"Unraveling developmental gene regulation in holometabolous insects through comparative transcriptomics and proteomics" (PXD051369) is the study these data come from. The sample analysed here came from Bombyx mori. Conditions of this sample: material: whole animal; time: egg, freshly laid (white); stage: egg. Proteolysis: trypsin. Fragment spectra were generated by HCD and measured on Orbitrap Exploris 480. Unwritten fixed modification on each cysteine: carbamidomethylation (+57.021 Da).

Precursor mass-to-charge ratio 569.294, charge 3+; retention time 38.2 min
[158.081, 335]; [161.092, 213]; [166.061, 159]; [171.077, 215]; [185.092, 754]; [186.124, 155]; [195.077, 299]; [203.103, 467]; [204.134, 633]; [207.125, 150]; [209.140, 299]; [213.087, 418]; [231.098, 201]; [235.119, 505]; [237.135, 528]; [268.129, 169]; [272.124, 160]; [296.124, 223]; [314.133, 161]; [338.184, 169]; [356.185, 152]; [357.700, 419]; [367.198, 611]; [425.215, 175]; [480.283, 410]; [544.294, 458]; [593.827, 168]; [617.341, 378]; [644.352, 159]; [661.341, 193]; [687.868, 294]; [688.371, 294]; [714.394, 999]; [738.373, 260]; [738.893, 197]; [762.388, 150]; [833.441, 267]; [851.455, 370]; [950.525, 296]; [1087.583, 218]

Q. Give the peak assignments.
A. y2 +GK (204.134), y3 +Y (367.198), y4 +L (480.283), y5 +H (617.341), y6 +P (714.394), y6(2+) (357.700), y7 +H (851.455), y8 +V (950.525), y9 +H (1087.583), y9(2+) (544.294), y10(2+) +V (593.827), y11(2+) +T (644.352), y12(2+) +S (687.868), b2 +ET (231.098), y2-H2O (186.124), b2-H2O (213.087), b3-H2O (314.133), b12-H2O(2+) (661.341), a2 (203.103), internal-HP-CO (207.125), internal-VH-CO (209.140), internal-HP (235.119), internal-VH (237.135), internal-TVH (338.184), internal-STVH (425.215), y12(2+) 13C (688.371)

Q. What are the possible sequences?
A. ETTSTVHVHPHLYGK (99%)

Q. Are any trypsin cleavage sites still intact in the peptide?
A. The peptide contains none.

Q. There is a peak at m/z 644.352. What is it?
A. Ion: y11(2+). m/z: 644.352. Corresponds to the last 11 residues (TVHVHPHLYGK), charge 2+.